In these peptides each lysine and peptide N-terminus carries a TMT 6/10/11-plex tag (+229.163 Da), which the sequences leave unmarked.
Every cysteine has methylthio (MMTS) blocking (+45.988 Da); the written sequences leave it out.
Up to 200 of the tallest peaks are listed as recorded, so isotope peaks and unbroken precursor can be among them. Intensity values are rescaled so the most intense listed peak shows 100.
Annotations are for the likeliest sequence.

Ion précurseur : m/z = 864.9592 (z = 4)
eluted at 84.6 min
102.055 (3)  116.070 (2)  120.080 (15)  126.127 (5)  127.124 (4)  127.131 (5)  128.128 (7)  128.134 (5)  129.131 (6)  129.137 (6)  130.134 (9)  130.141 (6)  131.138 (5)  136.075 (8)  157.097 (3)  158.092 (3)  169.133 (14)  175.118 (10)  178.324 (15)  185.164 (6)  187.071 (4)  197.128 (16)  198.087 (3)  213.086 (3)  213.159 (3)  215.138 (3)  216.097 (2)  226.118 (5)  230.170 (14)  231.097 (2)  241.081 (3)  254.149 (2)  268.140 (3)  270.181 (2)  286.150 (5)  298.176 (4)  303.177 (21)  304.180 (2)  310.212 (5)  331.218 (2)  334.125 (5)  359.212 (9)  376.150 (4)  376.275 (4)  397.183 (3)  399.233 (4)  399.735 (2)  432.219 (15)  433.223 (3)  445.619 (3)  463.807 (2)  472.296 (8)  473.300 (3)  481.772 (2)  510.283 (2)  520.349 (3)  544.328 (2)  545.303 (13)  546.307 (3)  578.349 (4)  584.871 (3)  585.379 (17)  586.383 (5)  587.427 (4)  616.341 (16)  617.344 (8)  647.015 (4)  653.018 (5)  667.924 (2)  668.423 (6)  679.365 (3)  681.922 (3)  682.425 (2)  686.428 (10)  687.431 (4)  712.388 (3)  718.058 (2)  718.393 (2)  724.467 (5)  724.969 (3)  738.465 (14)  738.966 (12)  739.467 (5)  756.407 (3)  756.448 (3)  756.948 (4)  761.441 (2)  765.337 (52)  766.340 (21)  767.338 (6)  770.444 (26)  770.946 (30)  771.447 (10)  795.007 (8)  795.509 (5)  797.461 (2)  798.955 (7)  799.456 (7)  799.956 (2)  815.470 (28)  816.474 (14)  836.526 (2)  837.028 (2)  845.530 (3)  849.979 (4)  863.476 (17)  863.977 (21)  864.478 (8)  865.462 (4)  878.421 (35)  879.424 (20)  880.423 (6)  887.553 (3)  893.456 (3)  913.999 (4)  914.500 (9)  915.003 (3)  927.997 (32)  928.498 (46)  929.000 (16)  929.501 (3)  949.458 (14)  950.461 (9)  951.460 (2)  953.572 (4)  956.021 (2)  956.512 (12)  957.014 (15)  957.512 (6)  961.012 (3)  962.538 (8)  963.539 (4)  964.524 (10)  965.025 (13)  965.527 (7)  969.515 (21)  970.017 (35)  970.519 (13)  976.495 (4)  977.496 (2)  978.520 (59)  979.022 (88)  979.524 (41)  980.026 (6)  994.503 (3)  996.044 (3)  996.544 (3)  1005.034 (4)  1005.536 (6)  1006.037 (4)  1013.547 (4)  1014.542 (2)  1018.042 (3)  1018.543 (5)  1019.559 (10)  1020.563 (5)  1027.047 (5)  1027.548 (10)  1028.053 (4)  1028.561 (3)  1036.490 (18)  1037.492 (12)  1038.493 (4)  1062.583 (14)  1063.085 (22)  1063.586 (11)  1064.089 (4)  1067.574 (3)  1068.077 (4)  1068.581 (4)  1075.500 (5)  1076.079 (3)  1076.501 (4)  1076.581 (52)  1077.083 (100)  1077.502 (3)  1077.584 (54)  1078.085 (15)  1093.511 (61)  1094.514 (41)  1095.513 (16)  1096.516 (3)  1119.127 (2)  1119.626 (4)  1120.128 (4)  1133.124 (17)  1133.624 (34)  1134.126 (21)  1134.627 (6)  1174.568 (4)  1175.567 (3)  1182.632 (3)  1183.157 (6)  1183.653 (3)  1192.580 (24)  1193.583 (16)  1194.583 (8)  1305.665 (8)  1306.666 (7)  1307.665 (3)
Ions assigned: y1 (175.12); y2 (303.18); y3 (432.22); y4 (545.30); y5 (616.34); y6 (765.34); y7 (878.42); y8 (949.46); y9 (1036.49); y10 (1093.51); y11 (1192.58); y12 (1305.67); b1 (359.21); b2 (472.30); b3 (585.38); b4 (686.43); b5 (815.47); b6 (962.54); b7 (1019.56); b8 (1182.63); b9++ (770.44); b10++ (798.96); b12++ (928.00); b13++ (978.52); b14++ (1027.05); b15++ (1076.58); b16++ (1133.12); y1-NH3 (158.09); y2-NH3 (286.15); y10-H2O (1075.50); y11-H2O (1174.57); b4-H2O (668.42); b5-H2O (797.46); b9-H2O++ (761.44); b13-H2O++ (969.52); b14-H2O++ (1018.04); b14-NH3++ (1018.54); b15-H2O++ (1067.57); a1 (331.22); int. VG (157.10); int. PV-CO (169.13); int. VI-CO (185.16); int. GE (187.07); int. PV (197.13); int. GSA-H2O (198.09); int. TE-H2O (213.09); int. VI (213.16); int. LT (215.14); int. GSA (216.10); int. TE (231.10); int. IVG (270.18); int. TPV (298.18); int. PVI (310.21); int. ALC (334.13); int. KGE (544.33); int. GYK (578.35); imm(E) (102.06); imm(F) (120.08); imm(Y) (136.08); tag ion (230.17); tag reporter (126.13); tag reporter (127.12); tag reporter (127.13); tag reporter (128.13); tag reporter (128.13); tag reporter (129.13); tag reporter (129.14); tag reporter (130.13); tag reporter (130.14); tag reporter (131.14); y2 iso1 (304.18); y3 iso1 (433.22); b2 iso1 (473.30); y4 iso1 (546.31); b3 iso1 (586.38); y5 iso1 (617.34); b4 iso1 (687.43); y6 iso1 (766.34); y6 iso2 (767.34); b9++ iso1 (770.95); b9++ iso2 (771.45); b10++ iso1 (799.46); b10++ iso2 (799.96); b5 iso1 (816.47); y7 iso1 (879.42); y7 iso2 (880.42); b12++ iso1 (928.50); b12++ iso2 (929.00); b12++ iso3 (929.50); y8 iso1 (950.46); y8 iso2 (951.46); b6 iso1 (963.54); b13-H2O++ iso1 (970.02); b13-H2O++ iso2 (970.52); b13++ iso1 (979.02); b13++ iso2 (979.52); b13++ iso3 (980.03); b7 iso1 (1020.56); b14++ iso1 (1027.55); b14++ iso2 (1028.05); b14++ iso3 (1028.56); y9 iso1 (1037.49); y9 iso2 (1038.49); b15-H2O++ iso1 (1068.08); b15-H2O++ iso2 (1068.58); y10-H2O iso1 (1076.50); b15++ iso1 (1077.08); y10-H2O iso2 (1077.50); b15++ iso2 (1077.58); b15++ iso3 (1078.09); y10 iso1 (1094.51); y10 iso2 (1095.51); y10 iso3 (1096.52); b16++ iso1 (1133.62); b16++ iso2 (1134.13); b16++ iso3 (1134.63); y11-H2O iso1 (1175.57); y11 iso1 (1193.58); y11 iso2 (1194.58); y12 iso1 (1306.67); y12 iso2 (1307.67)
Call: ELLTEFGYKGEETPVIVGSALCALEQR
Confidence: 99%
Alternatives: nothing close
Theoretical neutral mass: 3455.8086 Da | Precursor error: -0.3 ppm | Matched intensity: 79% | Backbone bonds with an ion: 25 of 26 | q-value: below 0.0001 | Observed mass: 3455.808 Da

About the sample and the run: The specimen is from Mus musculus. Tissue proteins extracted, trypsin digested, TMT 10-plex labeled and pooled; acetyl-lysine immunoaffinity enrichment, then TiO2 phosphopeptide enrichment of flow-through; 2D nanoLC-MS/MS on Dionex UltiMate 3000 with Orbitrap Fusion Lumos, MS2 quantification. Digestion protease: trypsin. Mass spectrometer used: Orbitrap Fusion Lumos.